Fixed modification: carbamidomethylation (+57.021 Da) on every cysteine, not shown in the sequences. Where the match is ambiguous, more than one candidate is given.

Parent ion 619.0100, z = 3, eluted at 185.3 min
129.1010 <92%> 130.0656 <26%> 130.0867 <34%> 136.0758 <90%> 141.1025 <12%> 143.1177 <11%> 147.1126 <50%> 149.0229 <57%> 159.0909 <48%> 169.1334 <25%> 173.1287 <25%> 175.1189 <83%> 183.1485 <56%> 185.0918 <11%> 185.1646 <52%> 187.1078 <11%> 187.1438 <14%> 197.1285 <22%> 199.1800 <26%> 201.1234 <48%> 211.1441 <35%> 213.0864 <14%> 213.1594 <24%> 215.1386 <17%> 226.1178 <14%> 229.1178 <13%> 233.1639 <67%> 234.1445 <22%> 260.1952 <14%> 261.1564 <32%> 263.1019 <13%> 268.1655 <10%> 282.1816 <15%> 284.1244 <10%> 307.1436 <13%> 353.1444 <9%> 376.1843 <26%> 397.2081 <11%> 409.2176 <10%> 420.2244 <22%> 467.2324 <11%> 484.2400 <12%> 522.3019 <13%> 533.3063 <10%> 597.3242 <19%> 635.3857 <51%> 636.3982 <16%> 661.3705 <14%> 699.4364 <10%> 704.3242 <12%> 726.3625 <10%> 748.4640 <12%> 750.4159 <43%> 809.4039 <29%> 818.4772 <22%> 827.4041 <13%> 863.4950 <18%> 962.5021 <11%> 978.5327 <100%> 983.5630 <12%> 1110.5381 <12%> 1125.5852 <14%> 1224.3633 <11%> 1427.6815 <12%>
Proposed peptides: {"LPDASLETPIATILWSK": "99%"}
Elemental formula: C86H139N19O26
Mass error: -3.1 ppm
Share of listed intensity explained: 30%
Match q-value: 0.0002
Protein match: IST1 homolog (G4M074)
Neutral mass: 1854.008 Da
Stretches of unproven order: L1-P2, D3-A4, T8-I10, A11-I13
Peak identities:
129.1010 → y1-H2O+
130.0867 → y1-NH3+
147.1126 → y1+
159.0909 → imm. W
183.1485 → a2+
211.1441 → b2+
234.1445 → y2+
282.1816 → internal PIA
284.1244 → internal PDA
397.2081 → b4+
420.2244 → y3+
484.2400 → b5+
533.3063 → y4+
597.3242 → b6+
726.3625 → b7+
809.4039 → b8-H2O+
818.4772 → y7+

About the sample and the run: The biological material was derived from Schistosoma mansoni. Recorded for this sample: material: male head; time: adult, 45 days after mouse infection; sex: male. The proteins had been digested by trypsin.